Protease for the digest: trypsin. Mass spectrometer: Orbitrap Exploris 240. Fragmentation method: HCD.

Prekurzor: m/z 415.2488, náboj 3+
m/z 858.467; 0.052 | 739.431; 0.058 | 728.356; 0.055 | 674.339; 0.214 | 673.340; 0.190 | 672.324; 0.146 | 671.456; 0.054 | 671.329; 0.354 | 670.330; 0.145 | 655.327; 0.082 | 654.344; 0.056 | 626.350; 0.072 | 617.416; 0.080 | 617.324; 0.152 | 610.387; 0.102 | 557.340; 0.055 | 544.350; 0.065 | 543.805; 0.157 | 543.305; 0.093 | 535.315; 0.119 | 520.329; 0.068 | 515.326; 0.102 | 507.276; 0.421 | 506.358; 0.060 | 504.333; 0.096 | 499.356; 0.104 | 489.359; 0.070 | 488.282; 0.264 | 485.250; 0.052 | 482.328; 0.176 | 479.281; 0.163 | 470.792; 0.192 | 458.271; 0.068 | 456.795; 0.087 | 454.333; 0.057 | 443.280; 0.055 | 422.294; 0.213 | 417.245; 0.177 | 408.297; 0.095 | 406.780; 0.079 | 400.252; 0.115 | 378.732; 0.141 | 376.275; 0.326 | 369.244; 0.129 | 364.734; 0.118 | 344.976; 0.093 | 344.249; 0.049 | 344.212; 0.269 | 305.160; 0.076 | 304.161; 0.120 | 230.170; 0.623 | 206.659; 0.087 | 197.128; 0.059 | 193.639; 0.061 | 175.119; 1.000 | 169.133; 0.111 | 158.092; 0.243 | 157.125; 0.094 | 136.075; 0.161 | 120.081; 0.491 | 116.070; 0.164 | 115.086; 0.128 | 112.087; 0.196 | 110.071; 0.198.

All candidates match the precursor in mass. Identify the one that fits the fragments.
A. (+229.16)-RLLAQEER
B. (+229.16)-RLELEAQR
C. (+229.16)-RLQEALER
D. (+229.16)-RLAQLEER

Which one? C, (+229.16)-RLQEALER. Looking at matched b and y ions, we get 7 for A, 5 for B, 11 for C and 8 for D.

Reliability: almost certain
Ions assigned:
175.119: y1
304.161: y2
417.245: y3
488.282: y4
617.324: y5
858.467: y7
193.639: b1^2
499.356: b2
378.732: b4^2
470.792: b6^2
535.315: b7^2
158.092: y1-NH3
728.356: y6-NH3
482.328: b2-NH3
610.387: b3-NH3
739.431: b4-NH3
112.087: R-NH3 immonium
230.170: intact tag